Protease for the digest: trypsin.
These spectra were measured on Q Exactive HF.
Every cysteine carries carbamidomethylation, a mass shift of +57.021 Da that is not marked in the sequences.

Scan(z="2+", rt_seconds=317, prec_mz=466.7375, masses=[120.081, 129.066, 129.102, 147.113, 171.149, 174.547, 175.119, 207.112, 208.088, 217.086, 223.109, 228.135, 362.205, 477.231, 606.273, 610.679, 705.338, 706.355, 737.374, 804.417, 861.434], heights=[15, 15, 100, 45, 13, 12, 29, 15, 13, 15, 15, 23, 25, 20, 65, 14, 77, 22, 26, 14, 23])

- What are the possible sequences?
  AGVVEDSQK
Reliability: very strong
Next best: none

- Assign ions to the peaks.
  129.066 b2, 129.102 y1-18, 147.113 y1, 228.135 b3, 362.205 y3, 477.231 y4, 606.273 y5, 705.338 y6, 804.417 y7, 861.434 y8

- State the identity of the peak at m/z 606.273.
  Assignment for m/z 606.273: y5, i.e. the last 5 residues (EDSQK), charge 1+.